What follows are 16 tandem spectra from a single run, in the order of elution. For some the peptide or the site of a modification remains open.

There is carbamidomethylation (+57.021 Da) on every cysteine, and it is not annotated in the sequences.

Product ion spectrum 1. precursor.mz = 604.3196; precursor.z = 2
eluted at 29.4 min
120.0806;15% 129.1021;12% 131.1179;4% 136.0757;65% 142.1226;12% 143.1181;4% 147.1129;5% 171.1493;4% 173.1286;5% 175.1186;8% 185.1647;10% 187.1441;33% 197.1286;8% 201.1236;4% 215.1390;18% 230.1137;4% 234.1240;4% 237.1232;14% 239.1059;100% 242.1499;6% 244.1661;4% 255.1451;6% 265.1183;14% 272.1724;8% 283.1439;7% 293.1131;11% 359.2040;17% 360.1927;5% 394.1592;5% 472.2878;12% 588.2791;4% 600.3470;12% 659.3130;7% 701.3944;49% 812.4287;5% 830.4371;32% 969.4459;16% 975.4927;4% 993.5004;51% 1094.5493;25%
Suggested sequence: ITYETQISPR (confidence 0.99)
Intensity explained: 67%
Assigned peaks:
120.0806;15% [?] 129.1021;12% [?] 131.1179;4% [?] 136.0757;65% [Y immonium] 142.1226;12% [?] 143.1181;4% [?] 147.1129;5% [?] 171.1493;4% [?] 173.1286;5% [int. IS-CO] 175.1186;8% [y1] 185.1647;10% [?] 187.1441;33% [a2] 197.1286;8% [b2-H2O] 201.1236;4% [int. IS] 215.1390;18% [b2] 230.1137;4% [int. TQ] 234.1240;4% [?] 237.1232;14% [int. TY-CO] 239.1059;100% [?] 242.1499;6% [int. QI] 244.1661;4% [?] 255.1451;6% [y2-NH3] 265.1183;14% [int. TY] 272.1724;8% [y2] 283.1439;7% [?] 293.1131;11% [int. YE] 359.2040;17% [y3] 360.1927;5% [b3-H2O] 394.1592;5% [int. TYE] 472.2878;12% [y4] 588.2791;4% [?] 600.3470;12% [y5] 659.3130;7% [?] 701.3944;49% [y6] 812.4287;5% [y7-H2O] 830.4371;32% [y7] 969.4459;16% [?] 975.4927;4% [y8-H2O] 993.5004;51% [y8] 1094.5493;25% [y9]

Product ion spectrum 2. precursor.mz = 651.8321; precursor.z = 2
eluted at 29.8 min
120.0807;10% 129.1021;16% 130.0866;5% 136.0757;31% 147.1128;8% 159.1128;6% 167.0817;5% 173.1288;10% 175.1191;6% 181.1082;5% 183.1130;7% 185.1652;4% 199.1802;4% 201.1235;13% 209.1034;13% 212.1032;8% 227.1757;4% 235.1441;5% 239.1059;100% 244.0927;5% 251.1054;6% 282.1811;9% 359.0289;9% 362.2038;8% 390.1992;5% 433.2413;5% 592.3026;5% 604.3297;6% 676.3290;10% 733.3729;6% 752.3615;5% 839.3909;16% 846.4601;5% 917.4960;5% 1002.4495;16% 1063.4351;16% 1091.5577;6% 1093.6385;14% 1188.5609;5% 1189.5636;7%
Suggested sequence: PNSSALETLGGEK (confidence 0.90)
Intensity explained: 16%
Assigned peaks:
120.0807;10% [?] 129.1021;16% [y1-H2O] 130.0866;5% [y1-NH3] 136.0757;31% [?] 147.1128;8% [y1] 159.1128;6% [?] 167.0817;5% [?] 173.1288;10% [?] 175.1191;6% [?] 181.1082;5% [?] 183.1130;7% [?] 185.1652;4% [?] 199.1802;4% [?] 201.1235;13% [?] 209.1034;13% [?] 212.1032;8% [b2] 227.1757;4% [?] 235.1441;5% [?] 239.1059;100% [?] 244.0927;5% [?] 251.1054;6% [?] 282.1811;9% [?] 359.0289;9% [?] 362.2038;8% [?] 390.1992;5% [y4] 433.2413;5% [?] 592.3026;5% [?] 604.3297;6% [y6] 676.3290;10% [?] 733.3729;6% [y7] 752.3615;5% [?] 839.3909;16% [?] 846.4601;5% [y8] 917.4960;5% [y9] 1002.4495;16% [?] 1063.4351;16% [?] 1091.5577;6% [y11] 1093.6385;14% [?] 1188.5609;5% [?] 1189.5636;7% [?]

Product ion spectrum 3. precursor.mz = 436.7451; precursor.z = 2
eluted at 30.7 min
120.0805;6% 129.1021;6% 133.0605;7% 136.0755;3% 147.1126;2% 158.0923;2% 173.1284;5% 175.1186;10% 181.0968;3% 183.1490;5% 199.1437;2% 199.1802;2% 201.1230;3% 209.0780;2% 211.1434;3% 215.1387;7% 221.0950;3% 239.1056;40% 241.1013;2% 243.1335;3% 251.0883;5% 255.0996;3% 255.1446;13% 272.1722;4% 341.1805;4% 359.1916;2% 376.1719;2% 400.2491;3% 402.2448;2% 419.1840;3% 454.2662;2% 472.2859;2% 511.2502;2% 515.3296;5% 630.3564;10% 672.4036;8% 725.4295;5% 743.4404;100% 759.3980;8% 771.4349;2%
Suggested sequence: IEDILNR (confidence 0.98)
Intensity explained: 15%
Peptide ends: one end was not made by the enzyme
Assigned peaks:
120.0805;6% [?] 129.1021;6% [?] 133.0605;7% [?] 136.0755;3% [?] 147.1126;2% [?] 158.0923;2% [y1-NH3] 173.1284;5% [?] 175.1186;10% [y1] 181.0968;3% [?] 183.1490;5% [?] 199.1437;2% [?] 199.1802;2% [?] 201.1230;3% [?] 209.0780;2% [?] 211.1434;3% [?] 215.1387;7% [a2] 221.0950;3% [?] 239.1056;40% [?] 241.1013;2% [?] 243.1335;3% [b2] 251.0883;5% [?] 255.0996;3% [?] 255.1446;13% [?] 272.1722;4% [?] 341.1805;4% [?] 359.1916;2% [?] 376.1719;2% [?] 400.2491;3% [?] 402.2448;2% [y3] 419.1840;3% [?] 454.2662;2% [?] 472.2859;2% [?] 511.2502;2% [?] 515.3296;5% [y4] 630.3564;10% [y5] 672.4036;8% [?] 725.4295;5% [?] 743.4404;100% [?] 759.3980;8% [y6] 771.4349;2% [?]

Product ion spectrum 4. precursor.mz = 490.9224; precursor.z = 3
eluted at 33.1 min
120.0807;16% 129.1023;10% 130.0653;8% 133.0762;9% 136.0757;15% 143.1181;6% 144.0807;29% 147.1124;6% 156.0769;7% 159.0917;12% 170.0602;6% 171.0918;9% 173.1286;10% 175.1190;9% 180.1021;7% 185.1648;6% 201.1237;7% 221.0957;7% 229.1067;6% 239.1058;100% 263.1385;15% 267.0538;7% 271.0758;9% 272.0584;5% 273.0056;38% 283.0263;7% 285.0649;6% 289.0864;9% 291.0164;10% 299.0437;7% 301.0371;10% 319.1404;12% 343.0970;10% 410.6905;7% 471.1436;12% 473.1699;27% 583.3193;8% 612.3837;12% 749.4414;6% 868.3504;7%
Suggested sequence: IM[Oxidation]GQFEHPNIIR (confidence 0.60) or none of these (confidence 0.40)
Assigned peaks:
120.0807;16% [F immonium] 129.1023;10% [?] 130.0653;8% [?] 133.0762;9% [?] 136.0757;15% [?] 143.1181;6% [?] 144.0807;29% [?] 147.1124;6% [?] 156.0769;7% [?] 159.0917;12% [?] 170.0602;6% [?] 171.0918;9% [?] 173.1286;10% [?] 175.1190;9% [y1] 180.1021;7% [?] 185.1648;6% [?] 201.1237;7% [?] 221.0957;7% [?] 229.1067;6% [?] 239.1058;100% [?] 263.1385;15% [?] 267.0538;7% [?] 271.0758;9% [?] 272.0584;5% [?] 273.0056;38% [?] 283.0263;7% [?] 285.0649;6% [?] 289.0864;9% [?] 291.0164;10% [?] 299.0437;7% [?] 301.0371;10% [?] 319.1404;12% [?] 343.0970;10% [?] 410.6905;7% [?] 471.1436;12% [?] 473.1699;27% [?] 583.3193;8% [?] 612.3837;12% [y5] 749.4414;6% [y6] 868.3504;7% [?]

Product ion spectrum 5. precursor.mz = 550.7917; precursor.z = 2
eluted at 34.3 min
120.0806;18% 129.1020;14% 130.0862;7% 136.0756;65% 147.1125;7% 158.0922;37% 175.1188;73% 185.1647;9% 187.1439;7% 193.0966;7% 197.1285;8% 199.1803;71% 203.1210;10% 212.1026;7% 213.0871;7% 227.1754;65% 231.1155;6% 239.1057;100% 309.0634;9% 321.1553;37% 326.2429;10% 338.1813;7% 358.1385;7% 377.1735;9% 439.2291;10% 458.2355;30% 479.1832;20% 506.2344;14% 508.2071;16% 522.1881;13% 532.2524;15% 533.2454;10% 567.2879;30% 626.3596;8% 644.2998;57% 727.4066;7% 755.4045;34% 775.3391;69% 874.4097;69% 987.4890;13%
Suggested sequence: ILVMGEGPER (confidence 0.99)
Intensity explained: 50%
Peptide ends: one end was not made by the enzyme
Assigned peaks:
120.0806;18% [?] 129.1020;14% [?] 130.0862;7% [?] 136.0756;65% [?] 147.1125;7% [?] 158.0922;37% [y1-NH3] 175.1188;73% [y1] 185.1647;9% [?] 187.1439;7% [?] 193.0966;7% [?] 197.1285;8% [?] 199.1803;71% [a2] 203.1210;10% [int. VM-CO] 212.1026;7% [?] 213.0871;7% [?] 227.1754;65% [b2] 231.1155;6% [int. VM] 239.1057;100% [?] 309.0634;9% [?] 321.1553;37% [?] 326.2429;10% [b3] 338.1813;7% [?] 358.1385;7% [?] 377.1735;9% [?] 439.2291;10% [?] 458.2355;30% [y4] 479.1832;20% [?] 506.2344;14% [?] 508.2071;16% [?] 522.1881;13% [?] 532.2524;15% [?] 533.2454;10% [?] 567.2879;30% [?] 626.3596;8% [?] 644.2998;57% [y6] 727.4066;7% [?] 755.4045;34% [?] 775.3391;69% [y7] 874.4097;69% [y8] 987.4890;13% [y9]

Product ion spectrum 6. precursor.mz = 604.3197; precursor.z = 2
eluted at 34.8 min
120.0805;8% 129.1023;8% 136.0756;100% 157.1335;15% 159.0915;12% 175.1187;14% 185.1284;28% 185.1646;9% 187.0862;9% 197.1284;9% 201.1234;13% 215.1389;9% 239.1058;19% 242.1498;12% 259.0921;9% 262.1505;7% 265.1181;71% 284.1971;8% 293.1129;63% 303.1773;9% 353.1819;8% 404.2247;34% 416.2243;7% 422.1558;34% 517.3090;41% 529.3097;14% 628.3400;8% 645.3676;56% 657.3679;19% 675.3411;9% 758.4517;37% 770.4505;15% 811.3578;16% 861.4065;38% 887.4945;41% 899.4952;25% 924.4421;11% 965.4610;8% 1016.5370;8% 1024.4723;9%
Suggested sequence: LAVLSNYDANK (confidence 0.55) or none of these (confidence 0.45)
Assigned peaks:
120.0805;8% [?] 129.1023;8% [y1-H2O] 136.0756;100% [Y immonium] 157.1335;15% [a2] 159.0915;12% [?] 175.1187;14% [?] 185.1284;28% [b2] 185.1646;9% [?] 187.0862;9% [?] 197.1284;9% [?] 201.1234;13% [?] 215.1389;9% [?] 239.1058;19% [?] 242.1498;12% [?] 259.0921;9% [?] 262.1505;7% [?] 265.1181;71% [?] 284.1971;8% [b3] 293.1129;63% [?] 303.1773;9% [?] 353.1819;8% [?] 404.2247;34% [?] 416.2243;7% [?] 422.1558;34% [?] 517.3090;41% [?] 529.3097;14% [?] 628.3400;8% [?] 645.3676;56% [?] 657.3679;19% [?] 675.3411;9% [?] 758.4517;37% [?] 770.4505;15% [?] 811.3578;16% [y7] 861.4065;38% [?] 887.4945;41% [?] 899.4952;25% [?] 924.4421;11% [y8] 965.4610;8% [?] 1016.5370;8% [?] 1024.4723;9% [?]

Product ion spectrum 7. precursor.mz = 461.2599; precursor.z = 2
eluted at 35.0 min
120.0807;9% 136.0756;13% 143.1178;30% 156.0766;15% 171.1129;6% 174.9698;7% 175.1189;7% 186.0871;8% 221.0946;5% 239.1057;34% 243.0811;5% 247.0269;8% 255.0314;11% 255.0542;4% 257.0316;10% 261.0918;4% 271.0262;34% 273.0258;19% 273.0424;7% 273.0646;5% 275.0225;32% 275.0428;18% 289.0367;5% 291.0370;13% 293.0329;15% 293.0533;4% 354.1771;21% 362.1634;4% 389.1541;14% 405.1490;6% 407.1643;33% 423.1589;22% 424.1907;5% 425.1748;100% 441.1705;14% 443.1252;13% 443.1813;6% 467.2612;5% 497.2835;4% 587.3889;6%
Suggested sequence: GIGQVLPTH (confidence 0.70) or none of these (confidence 0.30)
Assigned peaks:
120.0807;9% [?] 136.0756;13% [?] 143.1178;30% [a2] 156.0766;15% [y1] 171.1129;6% [b2] 174.9698;7% [?] 175.1189;7% [?] 186.0871;8% [?] 221.0946;5% [?] 239.1057;34% [?] 243.0811;5% [?] 247.0269;8% [?] 255.0314;11% [?] 255.0542;4% [?] 257.0316;10% [?] 261.0918;4% [?] 271.0262;34% [?] 273.0258;19% [?] 273.0424;7% [?] 273.0646;5% [?] 275.0225;32% [?] 275.0428;18% [?] 289.0367;5% [?] 291.0370;13% [?] 293.0329;15% [?] 293.0533;4% [?] 354.1771;21% [y3] 362.1634;4% [?] 389.1541;14% [?] 405.1490;6% [?] 407.1643;33% [?] 423.1589;22% [?] 424.1907;5% [?] 425.1748;100% [?] 441.1705;14% [?] 443.1252;13% [?] 443.1813;6% [?] 467.2612;5% [y4] 497.2835;4% [?] 587.3889;6% [?]

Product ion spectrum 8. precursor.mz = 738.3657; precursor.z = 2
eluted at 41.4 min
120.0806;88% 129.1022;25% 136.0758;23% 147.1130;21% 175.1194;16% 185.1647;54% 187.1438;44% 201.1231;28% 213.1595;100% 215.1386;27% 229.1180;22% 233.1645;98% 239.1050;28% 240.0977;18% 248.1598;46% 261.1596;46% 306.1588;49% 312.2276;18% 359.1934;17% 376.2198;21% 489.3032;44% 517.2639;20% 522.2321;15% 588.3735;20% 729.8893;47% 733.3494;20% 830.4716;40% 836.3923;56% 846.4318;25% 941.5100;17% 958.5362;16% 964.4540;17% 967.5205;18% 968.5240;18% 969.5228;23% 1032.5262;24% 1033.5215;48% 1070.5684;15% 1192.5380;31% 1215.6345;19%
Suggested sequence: LGINNQSNLTDMR (confidence 0.90)
Intensity explained: 14%
Peptide ends: one end was not made by the enzyme
Assigned peaks:
120.0806;88% [?] 129.1022;25% [?] 136.0758;23% [?] 147.1130;21% [?] 175.1194;16% [y1] 185.1647;54% [?] 187.1438;44% [?] 201.1231;28% [?] 213.1595;100% [?] 215.1386;27% [?] 229.1180;22% [?] 233.1645;98% [?] 239.1050;28% [?] 240.0977;18% [?] 248.1598;46% [?] 261.1596;46% [?] 306.1588;49% [y2] 312.2276;18% [?] 359.1934;17% [?] 376.2198;21% [?] 489.3032;44% [?] 517.2639;20% [?] 522.2321;15% [y4] 588.3735;20% [?] 729.8893;47% [?] 733.3494;20% [?] 830.4716;40% [?] 836.3923;56% [y7] 846.4318;25% [?] 941.5100;17% [?] 958.5362;16% [?] 964.4540;17% [y8] 967.5205;18% [?] 968.5240;18% [?] 969.5228;23% [?] 1032.5262;24% [?] 1033.5215;48% [?] 1070.5684;15% [?] 1192.5380;31% [y10] 1215.6345;19% [?]

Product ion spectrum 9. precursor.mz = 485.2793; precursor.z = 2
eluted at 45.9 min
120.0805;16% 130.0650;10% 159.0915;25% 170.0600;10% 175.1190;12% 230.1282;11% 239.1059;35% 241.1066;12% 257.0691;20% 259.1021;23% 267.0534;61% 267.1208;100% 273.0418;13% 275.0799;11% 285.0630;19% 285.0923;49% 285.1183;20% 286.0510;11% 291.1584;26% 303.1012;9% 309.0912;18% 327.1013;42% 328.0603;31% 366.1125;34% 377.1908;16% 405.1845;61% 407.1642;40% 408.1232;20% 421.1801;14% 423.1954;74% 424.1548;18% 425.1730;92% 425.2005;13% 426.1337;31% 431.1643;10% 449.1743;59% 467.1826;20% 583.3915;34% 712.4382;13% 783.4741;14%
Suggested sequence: WAEPIVVR (confidence 0.85) or none of these (confidence 0.15)
Intensity explained: 9%
Peptide ends: one end was not made by the enzyme
Assigned peaks:
120.0805;16% [?] 130.0650;10% [?] 159.0915;25% [W immonium] 170.0600;10% [?] 175.1190;12% [y1] 230.1282;11% [a2] 239.1059;35% [?] 241.1066;12% [?] 257.0691;20% [?] 259.1021;23% [?] 267.0534;61% [?] 267.1208;100% [?] 273.0418;13% [?] 275.0799;11% [?] 285.0630;19% [?] 285.0923;49% [?] 285.1183;20% [?] 286.0510;11% [?] 291.1584;26% [?] 303.1012;9% [?] 309.0912;18% [?] 327.1013;42% [?] 328.0603;31% [?] 366.1125;34% [?] 377.1908;16% [?] 405.1845;61% [?] 407.1642;40% [?] 408.1232;20% [?] 421.1801;14% [?] 423.1954;74% [?] 424.1548;18% [?] 425.1730;92% [?] 425.2005;13% [?] 426.1337;31% [?] 431.1643;10% [?] 449.1743;59% [?] 467.1826;20% [?] 583.3915;34% [y5] 712.4382;13% [y6] 783.4741;14% [y7]

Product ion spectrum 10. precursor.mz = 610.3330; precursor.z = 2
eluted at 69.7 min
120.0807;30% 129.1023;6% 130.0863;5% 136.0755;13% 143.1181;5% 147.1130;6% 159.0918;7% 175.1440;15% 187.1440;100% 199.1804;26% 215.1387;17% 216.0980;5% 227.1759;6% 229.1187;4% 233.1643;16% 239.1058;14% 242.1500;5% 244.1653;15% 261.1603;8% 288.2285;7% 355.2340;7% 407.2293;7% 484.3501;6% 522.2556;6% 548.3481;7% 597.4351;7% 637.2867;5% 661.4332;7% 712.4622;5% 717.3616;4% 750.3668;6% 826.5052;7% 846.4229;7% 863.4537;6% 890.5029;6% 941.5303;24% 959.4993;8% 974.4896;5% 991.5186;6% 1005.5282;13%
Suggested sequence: LFLNEDLEVK (confidence 0.80) or none of these (confidence 0.20)
Assigned peaks:
120.0807;30% [F immonium] 129.1023;6% [y1-H2O] 130.0863;5% [y1-NH3] 136.0755;13% [?] 143.1181;5% [?] 147.1130;6% [y1] 159.0918;7% [?] 175.1440;15% [?] 187.1440;100% [?] 199.1804;26% [?] 215.1387;17% [?] 216.0980;5% [?] 227.1759;6% [?] 229.1187;4% [?] 233.1643;16% [a2] 239.1058;14% [?] 242.1500;5% [?] 244.1653;15% [?] 261.1603;8% [b2] 288.2285;7% [?] 355.2340;7% [?] 407.2293;7% [?] 484.3501;6% [?] 522.2556;6% [?] 548.3481;7% [?] 597.4351;7% [?] 637.2867;5% [?] 661.4332;7% [?] 712.4622;5% [?] 717.3616;4% [?] 750.3668;6% [?] 826.5052;7% [?] 846.4229;7% [y7] 863.4537;6% [?] 890.5029;6% [?] 941.5303;24% [?] 959.4993;8% [y8] 974.4896;5% [b8] 991.5186;6% [?] 1005.5282;13% [?]

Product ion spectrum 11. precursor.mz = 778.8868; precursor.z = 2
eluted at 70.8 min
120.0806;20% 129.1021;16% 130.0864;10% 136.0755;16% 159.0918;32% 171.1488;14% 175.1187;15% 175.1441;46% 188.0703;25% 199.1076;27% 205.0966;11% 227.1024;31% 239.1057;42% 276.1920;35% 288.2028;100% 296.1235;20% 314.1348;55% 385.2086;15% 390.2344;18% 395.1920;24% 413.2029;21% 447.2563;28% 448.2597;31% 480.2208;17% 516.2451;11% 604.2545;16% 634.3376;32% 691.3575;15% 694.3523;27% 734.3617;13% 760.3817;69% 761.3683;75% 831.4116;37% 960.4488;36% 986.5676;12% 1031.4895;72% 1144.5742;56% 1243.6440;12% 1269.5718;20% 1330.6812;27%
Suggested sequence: PESVLAEHYQDLR (confidence 0.99)
Intensity explained: 52%
Peptide ends: one end was not made by the enzyme
Assigned peaks:
120.0806;20% [?] 129.1021;16% [?] 130.0864;10% [?] 136.0755;16% [Y immonium] 159.0918;32% [?] 171.1488;14% [?] 175.1187;15% [y1] 175.1441;46% [?] 188.0703;25% [?] 199.1076;27% [a2] 205.0966;11% [?] 227.1024;31% [b2] 239.1057;42% [?] 276.1920;35% [?] 288.2028;100% [y2] 296.1235;20% [b3-H2O] 314.1348;55% [b3] 385.2086;15% [a4] 390.2344;18% [?] 395.1920;24% [b4-H2O] 413.2029;21% [b4] 447.2563;28% [?] 448.2597;31% [?] 480.2208;17% [?] 516.2451;11% [y8^2] 604.2545;16% [?] 634.3376;32% [?] 691.3575;15% [?] 694.3523;27% [y5] 734.3617;13% [?] 760.3817;69% [?] 761.3683;75% [?] 831.4116;37% [y6] 960.4488;36% [y7] 986.5676;12% [?] 1031.4895;72% [y8] 1144.5742;56% [y9] 1243.6440;12% [y10] 1269.5718;20% [b11] 1330.6812;27% [y11]

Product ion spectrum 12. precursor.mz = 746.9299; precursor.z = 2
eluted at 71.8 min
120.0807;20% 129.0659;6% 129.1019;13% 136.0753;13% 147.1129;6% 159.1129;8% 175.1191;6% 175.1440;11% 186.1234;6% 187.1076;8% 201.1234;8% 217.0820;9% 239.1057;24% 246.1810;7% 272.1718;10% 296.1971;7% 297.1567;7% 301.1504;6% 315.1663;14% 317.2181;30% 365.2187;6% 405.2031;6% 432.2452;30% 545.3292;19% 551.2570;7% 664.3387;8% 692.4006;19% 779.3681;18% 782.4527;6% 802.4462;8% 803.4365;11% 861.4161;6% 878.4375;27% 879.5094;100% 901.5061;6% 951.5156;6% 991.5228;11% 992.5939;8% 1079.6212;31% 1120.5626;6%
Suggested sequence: LSNVSLPGPGLSVPR (confidence 0.99)
Intensity explained: 36%
Assigned peaks:
120.0807;20% [?] 129.0659;6% [?] 129.1019;13% [?] 136.0753;13% [?] 147.1129;6% [?] 159.1129;8% [?] 175.1191;6% [y1] 175.1440;11% [?] 186.1234;6% [?] 187.1076;8% [?] 201.1234;8% [b2] 217.0820;9% [?] 239.1057;24% [?] 246.1810;7% [?] 272.1718;10% [y2] 296.1971;7% [?] 297.1567;7% [b3-H2O] 301.1504;6% [int. SNV] 315.1663;14% [b3] 317.2181;30% [?] 365.2187;6% [int. LPGP] 405.2031;6% [?] 432.2452;30% [?] 545.3292;19% [?] 551.2570;7% [?] 664.3387;8% [?] 692.4006;19% [?] 779.3681;18% [?] 782.4527;6% [y8] 802.4462;8% [?] 803.4365;11% [?] 861.4161;6% [?] 878.4375;27% [?] 879.5094;100% [y9] 901.5061;6% [?] 951.5156;6% [?] 991.5228;11% [?] 992.5939;8% [y10] 1079.6212;31% [y11] 1120.5626;6% [?]

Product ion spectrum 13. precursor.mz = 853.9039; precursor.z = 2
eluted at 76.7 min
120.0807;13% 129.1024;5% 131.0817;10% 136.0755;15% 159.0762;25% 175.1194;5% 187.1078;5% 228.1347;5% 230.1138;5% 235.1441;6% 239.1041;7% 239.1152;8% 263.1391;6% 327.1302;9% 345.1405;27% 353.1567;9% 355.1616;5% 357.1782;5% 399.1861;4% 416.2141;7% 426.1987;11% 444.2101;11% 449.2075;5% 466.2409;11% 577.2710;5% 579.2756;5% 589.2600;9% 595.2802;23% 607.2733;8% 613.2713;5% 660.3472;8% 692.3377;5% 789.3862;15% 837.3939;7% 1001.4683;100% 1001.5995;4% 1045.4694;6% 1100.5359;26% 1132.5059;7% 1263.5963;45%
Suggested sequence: SAADVYVPDEWEVAR (confidence 0.99)
Intensity explained: 72%
Peptide ends: one end was not made by the enzyme
Assigned peaks:
120.0807;13% [?] 129.1024;5% [?] 131.0817;10% [a2] 136.0755;15% [Y immonium] 159.0762;25% [b2] 175.1194;5% [y1] 187.1078;5% [?] 228.1347;5% [?] 230.1138;5% [b3] 235.1441;6% [int. VY-CO] 239.1041;7% [?] 239.1152;8% [?] 263.1391;6% [int. VY] 327.1302;9% [b4-H2O] 345.1405;27% [b4] 353.1567;9% [?] 355.1616;5% [?] 357.1782;5% [int. AADV] 399.1861;4% [?] 416.2141;7% [a5] 426.1987;11% [b5-H2O] 444.2101;11% [b5] 449.2075;5% [?] 466.2409;11% [?] 577.2710;5% [?] 579.2756;5% [a6] 589.2600;9% [b6-H2O] 595.2802;23% [?] 607.2733;8% [b6] 613.2713;5% [?] 660.3472;8% [y5] 692.3377;5% [?] 789.3862;15% [y6] 837.3939;7% [?] 1001.4683;100% [y8] 1001.5995;4% [?] 1045.4694;6% [?] 1100.5359;26% [y9] 1132.5059;7% [?] 1263.5963;45% [y10]

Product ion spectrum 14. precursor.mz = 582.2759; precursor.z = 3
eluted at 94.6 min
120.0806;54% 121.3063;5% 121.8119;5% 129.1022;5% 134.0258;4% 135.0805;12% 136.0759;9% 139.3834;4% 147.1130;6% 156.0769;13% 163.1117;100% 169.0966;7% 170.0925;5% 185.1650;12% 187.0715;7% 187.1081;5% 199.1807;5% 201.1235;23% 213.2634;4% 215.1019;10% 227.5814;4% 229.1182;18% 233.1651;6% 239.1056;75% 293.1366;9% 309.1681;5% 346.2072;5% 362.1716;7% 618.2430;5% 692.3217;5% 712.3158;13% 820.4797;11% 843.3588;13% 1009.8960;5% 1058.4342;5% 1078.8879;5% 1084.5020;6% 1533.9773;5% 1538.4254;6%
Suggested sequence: VDFLGEAGIMGQFSHH (confidence 0.90)
Intensity explained: 27%
Peptide ends: one end was not made by the enzyme
Assigned peaks:
120.0806;54% [F immonium] 121.3063;5% [?] 121.8119;5% [?] 129.1022;5% [?] 134.0258;4% [?] 135.0805;12% [?] 136.0759;9% [?] 139.3834;4% [?] 147.1130;6% [?] 156.0769;13% [y1] 163.1117;100% [?] 169.0966;7% [?] 170.0925;5% [?] 185.1650;12% [?] 187.0715;7% [?] 187.1081;5% [a2] 199.1807;5% [?] 201.1235;23% [?] 213.2634;4% [?] 215.1019;10% [b2] 227.5814;4% [?] 229.1182;18% [?] 233.1651;6% [?] 239.1056;75% [?] 293.1366;9% [y2] 309.1681;5% [?] 346.2072;5% [?] 362.1716;7% [b3] 618.2430;5% [?] 692.3217;5% [y13^2] 712.3158;13% [y6] 820.4797;11% [?] 843.3588;13% [y7] 1009.8960;5% [?] 1058.4342;5% [?] 1078.8879;5% [?] 1084.5020;6% [y10] 1533.9773;5% [?] 1538.4254;6% [?]

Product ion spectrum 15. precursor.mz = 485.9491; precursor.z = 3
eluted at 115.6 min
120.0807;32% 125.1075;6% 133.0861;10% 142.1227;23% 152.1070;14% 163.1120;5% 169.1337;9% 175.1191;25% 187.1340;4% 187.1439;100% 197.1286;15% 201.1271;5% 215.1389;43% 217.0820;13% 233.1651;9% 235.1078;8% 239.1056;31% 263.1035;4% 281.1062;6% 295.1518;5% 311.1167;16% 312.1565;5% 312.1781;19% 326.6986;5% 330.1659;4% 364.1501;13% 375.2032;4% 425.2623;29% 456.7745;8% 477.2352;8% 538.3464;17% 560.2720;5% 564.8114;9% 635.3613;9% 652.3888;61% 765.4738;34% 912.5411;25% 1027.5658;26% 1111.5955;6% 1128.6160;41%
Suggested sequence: LTITDFINILHR (confidence 0.99)
Intensity explained: 80%
Peptide ends: one end was not made by the enzyme
Assigned peaks:
120.0807;32% [F immonium] 125.1075;6% [?] 133.0861;10% [?] 142.1227;23% [?] 152.1070;14% [?] 163.1120;5% [?] 169.1337;9% [?] 175.1191;25% [y1] 187.1340;4% [?] 187.1439;100% [a2] 197.1286;15% [b2-H2O] 201.1271;5% [?] 215.1389;43% [b2] 217.0820;13% [int. TD] 233.1651;9% [?] 235.1078;8% [int. DF-CO] 239.1056;31% [?] 263.1035;4% [int. DF] 281.1062;6% [?] 295.1518;5% [y2-NH3] 311.1167;16% [?] 312.1565;5% [int. ITD-H2O] 312.1781;19% [y2] 326.6986;5% [y5^2] 330.1659;4% [int. ITD] 364.1501;13% [int. TDF] 375.2032;4% [int. FIN] 425.2623;29% [y3] 456.7745;8% [y7^2] 477.2352;8% [int. ITDF] 538.3464;17% [y4] 560.2720;5% [?] 564.8114;9% [y9^2] 635.3613;9% [y5-NH3] 652.3888;61% [y5] 765.4738;34% [y6] 912.5411;25% [y7] 1027.5658;26% [y8] 1111.5955;6% [y9-NH3] 1128.6160;41% [y9]

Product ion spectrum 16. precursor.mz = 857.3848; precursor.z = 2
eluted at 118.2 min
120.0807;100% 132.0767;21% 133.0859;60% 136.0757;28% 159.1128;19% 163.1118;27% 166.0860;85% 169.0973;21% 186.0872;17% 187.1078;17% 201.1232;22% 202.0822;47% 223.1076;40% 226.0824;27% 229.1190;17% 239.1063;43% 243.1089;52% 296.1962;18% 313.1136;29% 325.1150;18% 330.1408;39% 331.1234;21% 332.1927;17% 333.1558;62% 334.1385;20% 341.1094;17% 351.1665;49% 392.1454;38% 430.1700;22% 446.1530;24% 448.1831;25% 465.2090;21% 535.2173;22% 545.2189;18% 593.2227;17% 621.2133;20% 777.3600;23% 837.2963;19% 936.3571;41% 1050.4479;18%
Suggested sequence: VSENDFEDLLSNQGF (confidence 0.99)
Intensity explained: 56%
Peptide ends: one end was not made by the enzyme
Assigned peaks:
120.0807;100% [F immonium] 132.0767;21% [?] 133.0859;60% [?] 136.0757;28% [?] 159.1128;19% [a2] 163.1118;27% [?] 166.0860;85% [y1] 169.0973;21% [b2-H2O] 186.0872;17% [?] 187.1078;17% [b2] 201.1232;22% [?] 202.0822;47% [?] 223.1076;40% [y2] 226.0824;27% [?] 229.1190;17% [?] 239.1063;43% [?] 243.1089;52% [?] 296.1962;18% [?] 313.1136;29% [int. SEN-H2O] 325.1150;18% [?] 330.1408;39% [int. SNQ] 331.1234;21% [int. SEN] 332.1927;17% [?] 333.1558;62% [y3-H2O] 334.1385;20% [y3-NH3] 341.1094;17% [?] 351.1665;49% [y3] 392.1454;38% [int. DFE] 430.1700;22% [?] 446.1530;24% [int. SEND] 448.1831;25% [y4-NH3] 465.2090;21% [y4] 535.2173;22% [y5-NH3] 545.2189;18% [b5] 593.2227;17% [?] 621.2133;20% [?] 777.3600;23% [?] 837.2963;19% [?] 936.3571;41% [b8] 1050.4479;18% [?]

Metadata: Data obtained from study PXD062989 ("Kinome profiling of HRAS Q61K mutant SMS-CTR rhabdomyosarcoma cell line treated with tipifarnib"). The sample was obtained from Homo sapiens. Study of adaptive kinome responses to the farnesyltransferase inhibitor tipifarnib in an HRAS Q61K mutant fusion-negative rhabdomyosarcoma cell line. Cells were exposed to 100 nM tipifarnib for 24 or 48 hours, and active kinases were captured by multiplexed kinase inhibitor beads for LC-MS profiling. Sample conditions: strain: SMS-CTR; material: rhabdomyosarcoma cell line; genotype: HRAS Q61K mutant; extract: multiplexed kinase inhibitor bead enrichment. The protease used was trypsin. Acquisition: HCD on Q Exactive HF.